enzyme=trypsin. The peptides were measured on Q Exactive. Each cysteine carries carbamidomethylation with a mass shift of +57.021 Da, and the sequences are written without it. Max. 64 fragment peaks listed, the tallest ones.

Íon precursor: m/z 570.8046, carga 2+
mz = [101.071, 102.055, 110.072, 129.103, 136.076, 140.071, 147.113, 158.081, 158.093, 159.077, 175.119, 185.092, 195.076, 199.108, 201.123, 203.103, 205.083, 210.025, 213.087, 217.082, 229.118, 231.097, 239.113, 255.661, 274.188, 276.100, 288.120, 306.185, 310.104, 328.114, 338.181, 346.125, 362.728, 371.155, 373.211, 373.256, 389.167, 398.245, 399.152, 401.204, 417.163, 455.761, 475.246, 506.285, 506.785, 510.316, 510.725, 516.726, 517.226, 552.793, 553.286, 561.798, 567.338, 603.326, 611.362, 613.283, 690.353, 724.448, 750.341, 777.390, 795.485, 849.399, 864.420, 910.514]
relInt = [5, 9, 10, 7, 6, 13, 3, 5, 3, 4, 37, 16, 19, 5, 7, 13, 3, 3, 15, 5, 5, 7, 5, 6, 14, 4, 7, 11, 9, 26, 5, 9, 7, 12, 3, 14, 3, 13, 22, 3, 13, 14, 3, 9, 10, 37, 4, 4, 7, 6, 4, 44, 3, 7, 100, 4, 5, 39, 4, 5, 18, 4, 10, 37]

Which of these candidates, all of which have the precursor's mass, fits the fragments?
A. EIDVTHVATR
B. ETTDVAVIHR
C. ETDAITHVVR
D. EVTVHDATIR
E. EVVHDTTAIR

Select C (ETDAITHVVR). b and y ions with a match: 2 for A, 5 for B, 16 for C, 3 for D and 3 for E.

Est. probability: 0.99
Explained peaks:
  175.119 y1
  274.188 y2
  373.256 y3
  510.316 y4
  611.362 y5
  306.185 y5++
  724.448 y6
  362.728 y6++
  795.485 y7
  398.245 y7++
  910.514 y8
  455.761 y8++
  506.285 y9++
  231.097 b2
  346.125 b3
  417.163 b4
  158.093 y1-NH3
  213.087 b2-H2O
  328.114 b3-H2O
  399.152 b4-H2O
  613.283 b6-H2O
  750.341 b7-H2O
  102.055 a1
  203.103 a2
  389.167 a4
  561.798 p-H2O++
  217.082 internal TD
  239.113 internal TH
  288.120 internal TDA
  338.181 internal THV
  401.204 internal TDAI
  110.072 imm H
  506.785 y9++ 13C